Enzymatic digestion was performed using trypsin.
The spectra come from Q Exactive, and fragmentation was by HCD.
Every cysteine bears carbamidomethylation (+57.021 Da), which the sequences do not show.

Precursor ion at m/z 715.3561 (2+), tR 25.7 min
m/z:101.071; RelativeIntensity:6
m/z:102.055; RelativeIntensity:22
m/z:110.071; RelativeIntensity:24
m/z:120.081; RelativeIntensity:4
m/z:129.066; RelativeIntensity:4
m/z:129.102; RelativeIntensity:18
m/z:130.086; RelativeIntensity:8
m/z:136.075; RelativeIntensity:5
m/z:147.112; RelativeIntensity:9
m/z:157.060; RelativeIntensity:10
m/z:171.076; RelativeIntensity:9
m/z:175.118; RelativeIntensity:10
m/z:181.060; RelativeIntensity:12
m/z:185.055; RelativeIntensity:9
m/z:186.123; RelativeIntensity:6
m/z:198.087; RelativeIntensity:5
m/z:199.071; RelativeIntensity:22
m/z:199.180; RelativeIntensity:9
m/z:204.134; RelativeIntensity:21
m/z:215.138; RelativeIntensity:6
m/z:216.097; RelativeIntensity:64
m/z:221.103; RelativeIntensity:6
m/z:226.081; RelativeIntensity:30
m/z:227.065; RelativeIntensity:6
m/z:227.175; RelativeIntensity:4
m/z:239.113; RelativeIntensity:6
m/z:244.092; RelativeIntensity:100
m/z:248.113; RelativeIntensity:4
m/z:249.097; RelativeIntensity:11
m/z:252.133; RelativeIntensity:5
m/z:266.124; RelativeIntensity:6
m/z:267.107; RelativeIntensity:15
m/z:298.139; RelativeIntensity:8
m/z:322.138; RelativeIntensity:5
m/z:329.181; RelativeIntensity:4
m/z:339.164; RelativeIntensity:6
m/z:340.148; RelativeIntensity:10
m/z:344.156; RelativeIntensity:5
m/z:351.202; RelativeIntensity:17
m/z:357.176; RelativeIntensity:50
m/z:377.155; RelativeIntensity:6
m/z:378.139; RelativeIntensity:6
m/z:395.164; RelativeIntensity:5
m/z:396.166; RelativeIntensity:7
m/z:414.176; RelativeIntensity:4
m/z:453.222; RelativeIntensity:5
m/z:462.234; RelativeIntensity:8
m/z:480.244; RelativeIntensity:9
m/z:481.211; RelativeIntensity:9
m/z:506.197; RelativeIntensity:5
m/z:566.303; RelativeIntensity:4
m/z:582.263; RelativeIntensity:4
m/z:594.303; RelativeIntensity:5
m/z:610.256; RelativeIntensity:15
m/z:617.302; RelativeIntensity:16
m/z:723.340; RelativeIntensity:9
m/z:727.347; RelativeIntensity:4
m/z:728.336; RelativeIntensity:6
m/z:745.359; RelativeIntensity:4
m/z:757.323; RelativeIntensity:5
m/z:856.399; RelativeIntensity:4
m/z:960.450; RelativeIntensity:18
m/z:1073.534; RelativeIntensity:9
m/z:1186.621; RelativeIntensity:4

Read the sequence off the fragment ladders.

Precursor neutral mass is 1428.698 Da (m/z 715.3561, charge state 2+).

Beginning at water plus a proton (19.018), read the y ions from the C-terminus:
y1 147.112: +128.094 = K
y2 204.134: +57.022 = G
y3 351.202: +147.068 = F
y4 480.244: +129.042 = E
y5 617.302: +137.058 = H
y6 745.359: +128.057 = Q
y8 960.450: +215.091 = perhaps N + T, or Q + S (order unknown)
y9 1073.534: +113.084 = L/I
y10 1186.621: +113.087 = L/I
Mass difference, last y ion to MH+: 243.08 = perhaps D + Q, or E + N, or G + W (order unknown)

Start at 1.007 (a proton) and follow the b series from the N-terminus:
b2 244.092: +243.085 = perhaps D + Q, or E + N, or G + W (order unknown)
b3 357.176: +113.084 = L/I

From these steps alone: <gap 243.085>LL<gap 215.091>QHEFGK. Mass does not tell L from I, so L stands for either.

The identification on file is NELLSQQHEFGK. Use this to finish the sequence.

- NE: calculated 243.086, observed 243.085
- SQ: calculated 215.091, observed 215.091
Its calculated mass is 1428.700 Da, and the precursor gives 1428.698.

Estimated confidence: 99%
Fragment matches: [(244.092, "b2"), (216.097, "a2"), (357.176, "b3"), (226.081, "b2-18"), (110.071, "H immonium"), (102.055, "E immonium"), (204.134, "y2"), (960.450, "y8"), (129.102, "y1-18"), (351.202, "y3"), (617.302, "y5"), (267.107, "int(HE)"), (249.097, "int(HE-18)"), (340.148, "b3-17"), (1073.534, "y9"), (147.112, "y1"), (480.244, "y4"), (199.180, "int(LL-28)"), (481.211, "int(SQQH)"), (130.086, "y1-17"), (462.234, "y4-18"), (396.166, "int(HEF-18)"), (186.123, "y2-18"), (101.071, "Q immonium"), (227.065, "b2-17"), (339.164, "b3-18"), (728.336, "y6-17"), (377.155, "int(QHE-18)"), (239.113, "int(HE-28)"), (266.124, "int(QH)"), (344.156, "int(SQQ)"), (395.164, "int(QHE)"), (329.181, "a3"), (856.399, "y7-17"), (414.176, "int(HEF)"), (727.347, "y6-18"), (1186.621, "y10"), (745.359, "y6"), (120.081, "F immonium"), (227.175, "int(LL)")]